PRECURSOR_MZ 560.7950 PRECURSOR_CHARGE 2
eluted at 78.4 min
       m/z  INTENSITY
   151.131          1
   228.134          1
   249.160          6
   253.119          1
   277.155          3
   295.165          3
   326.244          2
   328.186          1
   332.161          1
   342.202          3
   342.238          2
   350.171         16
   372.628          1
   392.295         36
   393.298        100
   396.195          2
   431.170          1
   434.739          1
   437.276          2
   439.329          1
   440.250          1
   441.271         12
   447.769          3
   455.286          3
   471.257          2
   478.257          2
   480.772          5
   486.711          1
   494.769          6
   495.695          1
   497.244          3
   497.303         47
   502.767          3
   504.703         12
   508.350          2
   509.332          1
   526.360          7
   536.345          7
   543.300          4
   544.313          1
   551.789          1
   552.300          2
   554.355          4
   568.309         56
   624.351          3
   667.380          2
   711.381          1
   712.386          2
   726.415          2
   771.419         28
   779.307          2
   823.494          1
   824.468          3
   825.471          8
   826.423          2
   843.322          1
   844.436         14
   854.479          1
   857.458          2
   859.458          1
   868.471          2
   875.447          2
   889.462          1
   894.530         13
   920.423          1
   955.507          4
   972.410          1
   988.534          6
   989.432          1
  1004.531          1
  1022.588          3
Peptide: YLPHLFPSF
Confidence in the match: very high
PTMs: none
Elemental formula: C58H77N11O12
Precursor mass error: +0.1 ppm
Cleavages seen: 5 of 8
Matched peaks: {"249.160": "a2", "253.119": "y2", "277.155": "b2", "332.161": "y3-18", "350.171": "y3", "434.739": "b7(2+)", "478.257": "b8(2+)", "497.244": "y4", "551.789": "p-18(2+)", "624.351": "b5", "771.419": "b6", "826.423": "y7-18", "844.436": "y7", "868.471": "b7", "955.507": "b8"}

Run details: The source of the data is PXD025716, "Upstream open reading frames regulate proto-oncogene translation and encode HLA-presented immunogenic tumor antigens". This sample is of Homo sapiens origin. The sample: material: CD34-enriched hematopoietic progenitor cells from mobilized blood; clinical group: benign (no hematological malignancy); extract: HLA class I peptides (W6/32 immunoaffinity); method: nano-LC-MS/MS, Orbitrap Fusion Lumos, CID, positive. The peptides were not produced by a protease digestion step. Tandem mass spectra were obtained by CID.